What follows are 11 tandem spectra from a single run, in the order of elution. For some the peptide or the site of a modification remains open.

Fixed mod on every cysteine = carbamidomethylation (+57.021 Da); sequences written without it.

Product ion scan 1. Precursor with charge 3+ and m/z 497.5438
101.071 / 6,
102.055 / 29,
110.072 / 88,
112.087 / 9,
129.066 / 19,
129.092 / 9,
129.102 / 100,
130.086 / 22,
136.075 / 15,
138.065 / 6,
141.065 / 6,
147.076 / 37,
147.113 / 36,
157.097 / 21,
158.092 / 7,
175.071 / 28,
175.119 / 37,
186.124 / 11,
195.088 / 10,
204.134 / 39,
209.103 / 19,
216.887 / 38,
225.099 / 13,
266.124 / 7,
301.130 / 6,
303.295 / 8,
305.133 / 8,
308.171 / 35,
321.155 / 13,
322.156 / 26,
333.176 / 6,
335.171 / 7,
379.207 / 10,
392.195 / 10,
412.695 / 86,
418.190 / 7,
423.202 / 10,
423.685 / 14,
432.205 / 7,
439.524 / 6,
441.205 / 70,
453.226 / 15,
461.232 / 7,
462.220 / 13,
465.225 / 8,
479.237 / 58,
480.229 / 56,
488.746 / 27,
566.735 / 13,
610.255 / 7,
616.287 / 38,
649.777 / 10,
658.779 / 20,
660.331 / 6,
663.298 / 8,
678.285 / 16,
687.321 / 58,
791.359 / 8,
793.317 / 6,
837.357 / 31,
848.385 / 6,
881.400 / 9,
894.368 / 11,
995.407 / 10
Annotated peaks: 147.113: y1 | 333.176: y3 | 461.232: y4 | 678.285: y6 | 793.317: y7 | 894.368: y8 | 995.407: y9 | 566.735: y10^2 | 610.255: y11^2 | 658.779: y12^2 | 439.524: y12^3 | 175.071: b2 | 129.102: y1-H2O | 130.086: y1-NH3 | 649.777: y12-H2O^2 | 147.076: a2 | 101.071: imm. Q | 102.055: imm. E | 110.072: imm. H
Suggested sequence: SSPSHTTN[Deamidated]GCQGEK (confident)
Mods: deamidation on N8
Calculated mass: 1489.6103 Da
Error: -0.5 ppm
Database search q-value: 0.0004
Source protein: Mitochondrial protein C2orf69 (C2orf69, Q8N8R5)
Location: 221-234
Observed mass: 1489.610 Da
Order not shown by the fragments: G9-C10, G12-E13

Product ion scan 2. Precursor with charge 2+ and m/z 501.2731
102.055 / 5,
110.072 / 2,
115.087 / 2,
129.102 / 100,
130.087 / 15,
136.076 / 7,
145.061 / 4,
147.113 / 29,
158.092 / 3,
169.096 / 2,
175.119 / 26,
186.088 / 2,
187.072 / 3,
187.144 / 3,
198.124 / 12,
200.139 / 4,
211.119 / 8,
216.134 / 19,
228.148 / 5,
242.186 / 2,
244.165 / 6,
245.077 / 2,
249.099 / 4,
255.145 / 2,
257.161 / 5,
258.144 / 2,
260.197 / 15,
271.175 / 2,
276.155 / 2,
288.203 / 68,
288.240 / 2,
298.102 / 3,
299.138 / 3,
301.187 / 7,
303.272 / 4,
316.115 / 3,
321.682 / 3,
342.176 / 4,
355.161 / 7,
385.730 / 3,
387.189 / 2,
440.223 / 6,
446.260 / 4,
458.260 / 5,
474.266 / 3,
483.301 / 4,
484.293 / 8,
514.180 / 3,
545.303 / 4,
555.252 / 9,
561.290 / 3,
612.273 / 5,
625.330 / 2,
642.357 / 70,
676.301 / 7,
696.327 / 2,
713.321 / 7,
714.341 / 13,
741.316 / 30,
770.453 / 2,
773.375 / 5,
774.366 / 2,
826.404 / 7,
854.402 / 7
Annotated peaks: 175.119: y1 | 288.203: y2 | 474.266: y4 | 545.303: y5 | 642.357: y6 | 321.682: y6^2 | 770.453: y7 | 385.730: y7^2 | 145.061: b2 | 714.341: b8 | 158.092: y1-NH3 | 271.175: y2-NH3 | 625.330: y6-NH3 | 342.176: b4-H2O | 696.327: b8-H2O | 355.161: PAAD internal
Suggested sequence: SGSKPAADIR (confident)
Mods: none
Calculated mass: 1000.5302 Da
Error: +1.5 ppm
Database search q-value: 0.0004
Source protein: Cell adhesion molecule 2 (CADM2, Q8N3J6)
Location: 149-158
Observed mass: 1000.532 Da
Order not shown by the fragments: S1-G2, A7-D8

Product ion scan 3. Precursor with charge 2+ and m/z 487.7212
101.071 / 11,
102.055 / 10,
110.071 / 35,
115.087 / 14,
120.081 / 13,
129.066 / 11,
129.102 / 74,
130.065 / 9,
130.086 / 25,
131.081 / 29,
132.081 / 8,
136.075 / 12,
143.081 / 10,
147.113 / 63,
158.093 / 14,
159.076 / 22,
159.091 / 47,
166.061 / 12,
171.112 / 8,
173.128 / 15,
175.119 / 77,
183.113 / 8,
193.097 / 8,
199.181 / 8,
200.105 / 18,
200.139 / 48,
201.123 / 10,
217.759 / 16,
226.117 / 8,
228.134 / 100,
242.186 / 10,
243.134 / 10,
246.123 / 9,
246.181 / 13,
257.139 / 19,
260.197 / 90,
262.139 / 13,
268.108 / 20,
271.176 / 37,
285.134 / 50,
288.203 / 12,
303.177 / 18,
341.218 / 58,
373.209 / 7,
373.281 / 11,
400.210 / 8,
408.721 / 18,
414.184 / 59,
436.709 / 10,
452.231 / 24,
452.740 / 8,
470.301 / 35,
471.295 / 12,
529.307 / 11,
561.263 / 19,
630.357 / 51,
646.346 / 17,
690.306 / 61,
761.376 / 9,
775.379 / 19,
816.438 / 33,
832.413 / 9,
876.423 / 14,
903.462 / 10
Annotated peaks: 175.119: y1 | 303.177: y2 | 561.263: y4 | 690.306: y5 | 285.134: b2 | 158.093: y1-NH3 | 257.139: a2 | 101.071: imm. Q | 102.055: imm. E | 110.071: imm. H | 120.081: imm. F
Suggested sequence: FHEEEQR (probable)
Mods: none
Calculated mass: 973.4254 Da
Error: +2.6 ppm
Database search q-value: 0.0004
Observed mass: 973.428 Da
Order not shown by the fragments: F1-H2

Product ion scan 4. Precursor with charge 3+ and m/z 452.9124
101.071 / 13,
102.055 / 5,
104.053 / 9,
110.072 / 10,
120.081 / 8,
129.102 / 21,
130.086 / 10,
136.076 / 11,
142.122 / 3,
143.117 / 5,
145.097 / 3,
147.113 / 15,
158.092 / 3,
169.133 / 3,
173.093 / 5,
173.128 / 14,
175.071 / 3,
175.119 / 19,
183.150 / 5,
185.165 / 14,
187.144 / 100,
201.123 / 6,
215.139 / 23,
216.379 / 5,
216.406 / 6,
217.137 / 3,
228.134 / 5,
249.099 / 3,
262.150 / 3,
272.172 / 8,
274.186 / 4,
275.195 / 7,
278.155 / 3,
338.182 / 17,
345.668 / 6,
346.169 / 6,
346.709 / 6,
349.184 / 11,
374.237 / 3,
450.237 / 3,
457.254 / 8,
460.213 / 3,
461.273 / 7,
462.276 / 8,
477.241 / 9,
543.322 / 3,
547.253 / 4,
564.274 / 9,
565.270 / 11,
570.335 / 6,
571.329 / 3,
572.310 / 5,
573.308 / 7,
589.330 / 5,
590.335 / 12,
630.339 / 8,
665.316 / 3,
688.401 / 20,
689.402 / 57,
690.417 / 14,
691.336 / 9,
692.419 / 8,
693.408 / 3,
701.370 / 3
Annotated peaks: 175.119: y1 | 262.150: y2 | 349.184: y3 | 477.241: y4 | 564.274: y5 | 665.316: y6 | 630.339: y11^2 | 346.709: b6^2 | 158.092: y1-NH3 | 460.213: y4-NH3 | 547.253: y5-NH3 | 183.150: a2 | 101.071: imm. Q
Suggested sequence: PLRPLDTSQSSR (probable)
Mods: none
Calculated mass: 1355.7157 Da
Error: -0.3 ppm
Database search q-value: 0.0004
Source protein: E3 ubiquitin-protein ligase CBL (CBL, P22681)
Location: 707-718
Observed mass: 1355.715 Da
Order not shown by the fragments: L2-D6

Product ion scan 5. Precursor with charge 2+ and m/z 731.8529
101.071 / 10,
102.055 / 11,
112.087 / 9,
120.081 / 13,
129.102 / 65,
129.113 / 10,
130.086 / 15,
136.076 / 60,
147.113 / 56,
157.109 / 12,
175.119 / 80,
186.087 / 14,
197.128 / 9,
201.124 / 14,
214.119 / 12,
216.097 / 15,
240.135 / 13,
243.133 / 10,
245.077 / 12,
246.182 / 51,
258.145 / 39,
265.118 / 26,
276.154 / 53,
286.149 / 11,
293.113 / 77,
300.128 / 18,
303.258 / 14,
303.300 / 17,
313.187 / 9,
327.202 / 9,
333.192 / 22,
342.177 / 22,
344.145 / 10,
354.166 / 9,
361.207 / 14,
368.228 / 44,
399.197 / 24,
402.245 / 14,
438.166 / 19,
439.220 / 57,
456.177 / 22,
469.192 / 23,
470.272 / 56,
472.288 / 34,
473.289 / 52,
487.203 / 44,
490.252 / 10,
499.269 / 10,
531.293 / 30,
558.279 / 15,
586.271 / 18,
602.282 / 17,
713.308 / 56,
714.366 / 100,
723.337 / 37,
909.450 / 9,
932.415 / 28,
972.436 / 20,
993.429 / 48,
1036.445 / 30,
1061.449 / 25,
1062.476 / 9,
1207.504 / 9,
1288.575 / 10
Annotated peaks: 175.119: y1 | 402.245: y3 | 531.293: y4 | 993.429: y8 | 1207.504: y10 | 470.272: b4 | 932.415: b8 | 1061.449: b9 | 1288.575: b11 | 157.109: y1-H2O | 286.149: y2-NH3 | 129.113: a1 | 723.337: parent-NH3^2 | 344.145: DEV internal | 101.071: imm. Q | 102.055: imm. E | 112.087: imm. R-NH3
Suggested sequence: RVVDSMEDEVQR (likely)
Observed mass: 1461.691 Da

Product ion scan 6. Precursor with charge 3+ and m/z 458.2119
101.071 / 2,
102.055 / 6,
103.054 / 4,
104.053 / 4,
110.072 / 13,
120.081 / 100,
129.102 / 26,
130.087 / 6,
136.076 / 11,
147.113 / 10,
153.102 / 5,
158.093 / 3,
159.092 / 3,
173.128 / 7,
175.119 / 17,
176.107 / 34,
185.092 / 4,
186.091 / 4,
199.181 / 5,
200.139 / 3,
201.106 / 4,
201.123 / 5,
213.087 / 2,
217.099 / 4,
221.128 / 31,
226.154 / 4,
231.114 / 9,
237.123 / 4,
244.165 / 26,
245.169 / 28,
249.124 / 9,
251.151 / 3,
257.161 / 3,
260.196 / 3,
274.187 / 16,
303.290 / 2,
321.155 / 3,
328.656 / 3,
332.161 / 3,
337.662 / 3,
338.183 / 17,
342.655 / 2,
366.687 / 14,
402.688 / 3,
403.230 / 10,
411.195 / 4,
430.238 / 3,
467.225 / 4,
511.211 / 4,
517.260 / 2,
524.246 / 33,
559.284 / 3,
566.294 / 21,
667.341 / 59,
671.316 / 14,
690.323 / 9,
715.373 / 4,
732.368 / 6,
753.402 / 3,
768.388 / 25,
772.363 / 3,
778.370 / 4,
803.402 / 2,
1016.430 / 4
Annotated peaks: 175.119: y1 | 338.183: y2 | 467.225: y3 | 524.246: y4 | 671.316: y5 | 772.363: y6 | 1016.430: y8 | 158.093: y1-NH3 | 321.155: y2-NH3 | 342.655: b6-H2O^2 | 201.106: a2 | 102.055: imm. E | 104.053: imm. M | 120.081: imm. F | 136.076: imm. Y
Suggested sequence: PMKDETFGEYR (confident)
Mods: none
Calculated mass: 1371.6129 Da
Error: +0.7 ppm
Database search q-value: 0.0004
Source protein: Neural cell adhesion molecule L1 (L1CAM, P32004)
Location: 1167-1177
Observed mass: 1371.614 Da
Order not shown by the fragments: P1-K3, D4-E5

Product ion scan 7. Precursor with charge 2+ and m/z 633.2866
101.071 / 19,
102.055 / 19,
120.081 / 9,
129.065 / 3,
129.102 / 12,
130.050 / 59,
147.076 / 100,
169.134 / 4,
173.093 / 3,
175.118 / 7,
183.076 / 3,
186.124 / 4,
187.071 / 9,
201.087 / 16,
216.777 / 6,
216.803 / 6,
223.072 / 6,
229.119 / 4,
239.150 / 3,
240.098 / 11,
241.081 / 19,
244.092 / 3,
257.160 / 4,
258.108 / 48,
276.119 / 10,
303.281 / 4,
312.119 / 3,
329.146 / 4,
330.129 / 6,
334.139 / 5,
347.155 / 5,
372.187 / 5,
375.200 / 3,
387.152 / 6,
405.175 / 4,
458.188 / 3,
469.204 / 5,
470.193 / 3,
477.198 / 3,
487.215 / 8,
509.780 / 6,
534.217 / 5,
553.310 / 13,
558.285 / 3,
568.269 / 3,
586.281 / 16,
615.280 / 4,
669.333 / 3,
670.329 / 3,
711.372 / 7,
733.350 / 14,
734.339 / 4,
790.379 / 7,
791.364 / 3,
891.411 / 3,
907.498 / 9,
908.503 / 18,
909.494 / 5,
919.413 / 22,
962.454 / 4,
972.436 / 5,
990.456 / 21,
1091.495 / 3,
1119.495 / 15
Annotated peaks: 147.076: y1 | 276.119: y2 | 347.155: y3 | 257.160: b2 | 372.187: b3 | 487.215: b4 | 586.281: b5 | 733.350: b6 | 790.379: b7 | 919.413: b8 | 990.456: b9 | 1119.495: b10 | 129.065: y1-H2O | 130.050: y1-NH3 | 258.108: y2-H2O | 329.146: y3-H2O | 330.129: y3-NH3 | 458.188: y4-H2O | 239.150: b2-H2O | 469.204: b4-H2O | 568.269: b5-H2O | 972.436: b9-H2O | 558.285: a5 | 962.454: a9 | 1091.495: a10 | 173.093: EA-CO internal | 183.076: EA-H2O internal | 187.071: GE internal | 201.087: EA internal | 244.092: QN[Deamidated] internal | 334.139: FGE internal | 387.152: GEAE internal | 405.175: FGEA internal | 477.198: N[Deamidated]DVF internal | 101.071: imm. Q | 102.055: imm. E | 120.081: imm. F
Suggested sequence: KQN[Deamidated]DVFGEAEQ (confident)
Mods: deamidation on N3
Calculated mass: 1264.5572 Da
Error: +1.2 ppm
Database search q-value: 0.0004
Source protein: Rab GDP dissociation inhibitor alpha (GDI1, P31150)
Location: 437-447
Observed mass: 1264.559 Da
Order not shown by the fragments: K1-Q2

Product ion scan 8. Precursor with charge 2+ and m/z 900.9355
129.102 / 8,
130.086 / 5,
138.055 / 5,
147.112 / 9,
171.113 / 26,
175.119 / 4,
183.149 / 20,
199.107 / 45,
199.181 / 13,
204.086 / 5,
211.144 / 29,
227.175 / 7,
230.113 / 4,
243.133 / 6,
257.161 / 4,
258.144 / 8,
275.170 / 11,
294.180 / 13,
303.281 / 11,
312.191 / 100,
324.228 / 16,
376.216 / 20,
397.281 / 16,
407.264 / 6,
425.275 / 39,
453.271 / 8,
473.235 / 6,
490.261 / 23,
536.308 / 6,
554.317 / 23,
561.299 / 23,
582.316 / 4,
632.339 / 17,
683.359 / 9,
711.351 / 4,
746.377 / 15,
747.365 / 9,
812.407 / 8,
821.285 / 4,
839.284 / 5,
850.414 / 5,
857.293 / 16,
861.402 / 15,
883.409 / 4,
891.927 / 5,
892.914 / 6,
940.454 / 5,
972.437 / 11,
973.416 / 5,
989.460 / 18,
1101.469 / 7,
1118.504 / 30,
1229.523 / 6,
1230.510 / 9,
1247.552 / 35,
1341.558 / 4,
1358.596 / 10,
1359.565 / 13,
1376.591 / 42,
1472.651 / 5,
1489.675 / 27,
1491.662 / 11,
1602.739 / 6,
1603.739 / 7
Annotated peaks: 147.112: y1 | 275.170: y2 | 376.216: y3 | 490.261: y4 | 561.299: y5 | 632.339: y6 | 746.377: y7 | 861.402: y8 | 989.460: y9 | 1118.504: y10 | 1247.552: y11 | 1376.591: y12 | 1489.675: y13 | 1602.739: y14 | 850.414: y15^2 | 199.107: b2 | 312.191: b3 | 425.275: b4 | 554.317: b5 | 683.359: b6 | 812.407: b7 | 940.454: b8 | 129.102: y1-H2O | 130.086: y1-NH3 | 257.161: y2-H2O | 258.144: y2-NH3 | 473.235: y4-NH3 | 972.437: y9-NH3 | 1101.469: y10-NH3 | 1229.523: y11-H2O | 1230.510: y11-NH3 | 1359.565: y12-NH3 | 1472.651: y13-NH3 | 294.180: b3-H2O | 407.264: b4-H2O | 536.308: b5-H2O | 171.113: a2 | 397.281: a4 | 891.927: parent-H2O^2 | 183.149: PI-CO internal | 199.181: II-CO internal | 211.144: PI internal | 227.175: II internal | 230.113: TQ internal | 243.133: IE internal | 324.228: PII internal | 453.271: PIIE internal | 582.316: PIIEE internal | 711.351: PIIEEE internal | 1603.739: y14 M+1
Suggested sequence: TPIIEEEQN[Deamidated]NAANTQK (likely); TPIIEEEQNN[Deamidated]AANTQK (unlikely)
Same sequence; the site is what is uncertain.
Source protein: Oxidation resistance protein 1 (OXR1, Q8N573)
Location: 45-60
Observed mass: 1799.856 Da

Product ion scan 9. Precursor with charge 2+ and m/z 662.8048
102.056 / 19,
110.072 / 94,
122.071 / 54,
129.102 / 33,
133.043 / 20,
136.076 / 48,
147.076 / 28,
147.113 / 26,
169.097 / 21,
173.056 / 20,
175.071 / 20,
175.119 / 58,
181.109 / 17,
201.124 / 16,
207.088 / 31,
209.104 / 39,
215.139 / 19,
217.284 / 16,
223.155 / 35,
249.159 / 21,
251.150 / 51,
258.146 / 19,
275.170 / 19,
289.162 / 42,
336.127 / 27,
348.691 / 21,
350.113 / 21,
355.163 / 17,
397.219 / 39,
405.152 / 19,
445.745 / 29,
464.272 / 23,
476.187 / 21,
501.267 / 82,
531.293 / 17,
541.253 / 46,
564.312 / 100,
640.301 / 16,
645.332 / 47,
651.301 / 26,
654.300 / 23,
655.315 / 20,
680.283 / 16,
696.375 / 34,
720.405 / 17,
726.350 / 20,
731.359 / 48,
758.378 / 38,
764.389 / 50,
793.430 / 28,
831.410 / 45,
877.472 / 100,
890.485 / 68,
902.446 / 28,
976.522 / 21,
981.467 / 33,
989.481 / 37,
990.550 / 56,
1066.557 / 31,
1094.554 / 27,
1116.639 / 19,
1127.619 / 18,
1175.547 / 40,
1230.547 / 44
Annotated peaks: 175.119: y1 | 289.162: y2 | 531.293: y4 | 645.332: y5 | 831.410: y6 | 680.283: b6 | 476.187: b5-H2O | 102.056: imm. E | 110.072: imm. H
Suggested sequence: HGEST[Dehydrated]WNLENR (unlikely); HGES[Dehydrated]TWNLENR (unlikely); HGE[Dehydrated]STWNLENR (unlikely)
Same sequence; the site is what is uncertain.
Observed mass: 1323.595 Da

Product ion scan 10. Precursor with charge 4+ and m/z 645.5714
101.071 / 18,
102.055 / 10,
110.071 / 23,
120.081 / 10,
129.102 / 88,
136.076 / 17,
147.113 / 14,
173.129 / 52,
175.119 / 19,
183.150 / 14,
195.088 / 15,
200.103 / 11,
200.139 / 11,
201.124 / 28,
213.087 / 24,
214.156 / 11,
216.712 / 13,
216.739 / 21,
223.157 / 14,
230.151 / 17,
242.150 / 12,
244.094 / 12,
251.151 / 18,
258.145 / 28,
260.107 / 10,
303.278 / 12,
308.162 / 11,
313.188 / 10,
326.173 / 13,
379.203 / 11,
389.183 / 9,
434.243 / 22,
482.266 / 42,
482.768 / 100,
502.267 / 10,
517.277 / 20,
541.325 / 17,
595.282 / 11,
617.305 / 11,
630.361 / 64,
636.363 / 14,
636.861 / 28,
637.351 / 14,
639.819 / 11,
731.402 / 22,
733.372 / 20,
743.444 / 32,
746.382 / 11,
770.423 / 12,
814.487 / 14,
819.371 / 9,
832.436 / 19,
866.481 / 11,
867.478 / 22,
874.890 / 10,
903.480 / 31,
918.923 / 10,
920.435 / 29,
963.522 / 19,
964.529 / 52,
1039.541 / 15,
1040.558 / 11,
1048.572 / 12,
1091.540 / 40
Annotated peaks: 379.203: y3 | 595.282: y5 | 920.435: y8 | 639.819: y11^2 | 819.371: y14^2 | 918.923: y16^2 | 517.277: b4 | 630.361: b5 | 743.444: b6 | 814.487: b7 | 874.890: y15-NH3^2 | 1039.541: b9-H2O | 1040.558: b9-NH3 | 101.071: imm. Q | 102.055: imm. E | 136.076: imm. Y
Suggested sequence: KPYQLIAQDN[Deamidated]ETEKPIDSETKM (probable)
Mods: deamidation on N10
Calculated mass: 2578.2472 Da
Error: +3.6 ppm
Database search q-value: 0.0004
Source protein: Excitatory amino acid transporter 1 (SLC1A3, P43003)
Location: 521-542
Observed mass: 2578.256 Da
Order not shown by the fragments: K1-Q4, D9-E11, T12-K14, P15-D17, S18-E19, T20-M22

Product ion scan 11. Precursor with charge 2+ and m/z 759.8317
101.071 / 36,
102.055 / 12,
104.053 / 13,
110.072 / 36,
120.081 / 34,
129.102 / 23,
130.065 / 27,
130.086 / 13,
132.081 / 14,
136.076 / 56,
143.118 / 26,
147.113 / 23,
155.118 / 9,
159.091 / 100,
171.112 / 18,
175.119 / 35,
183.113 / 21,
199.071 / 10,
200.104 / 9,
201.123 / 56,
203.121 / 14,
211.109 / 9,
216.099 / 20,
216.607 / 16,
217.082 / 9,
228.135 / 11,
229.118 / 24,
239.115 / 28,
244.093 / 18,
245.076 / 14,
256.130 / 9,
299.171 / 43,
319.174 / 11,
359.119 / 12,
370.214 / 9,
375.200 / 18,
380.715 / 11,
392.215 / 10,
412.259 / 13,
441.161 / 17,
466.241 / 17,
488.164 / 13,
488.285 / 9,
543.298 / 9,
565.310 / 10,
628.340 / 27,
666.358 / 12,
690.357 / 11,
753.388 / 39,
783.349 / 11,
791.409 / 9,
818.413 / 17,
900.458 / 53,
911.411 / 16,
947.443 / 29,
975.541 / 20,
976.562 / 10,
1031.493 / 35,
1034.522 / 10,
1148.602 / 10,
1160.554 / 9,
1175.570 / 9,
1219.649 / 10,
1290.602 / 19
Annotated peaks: 175.119: y1 | 319.174: y3 | 466.241: y4 | 565.310: y5 | 666.358: y6 | 753.388: y7 | 900.458: y8 | 1031.493: y9 | 1160.554: y10 | 245.076: b2 | 359.119: b3 | 488.164: b4 | 217.082: a2 | 102.055: imm. E | 104.053: imm. M | 120.081: imm. F
Suggested sequence: N[Deamidated]ENEMFSTVFSGR (likely); NEN[Deamidated]EMFSTVFSGR (unlikely)
Same sequence; the site is what is uncertain.
Source protein: V-type proton ATPase 116 kDa subunit a 1 (ATP6V0A1, Q93050)
Location: 435-447
Observed mass: 1517.649 Da

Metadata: Derived from Homo sapiens. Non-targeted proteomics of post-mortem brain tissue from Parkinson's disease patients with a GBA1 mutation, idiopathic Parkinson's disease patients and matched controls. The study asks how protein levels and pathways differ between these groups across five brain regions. Sample details: material: brain tissue; clinical group: idiopathic Parkinson's disease. Proteolysis: trypsin. Precursors were fragmented using HCD; instrument: Q Exactive HF.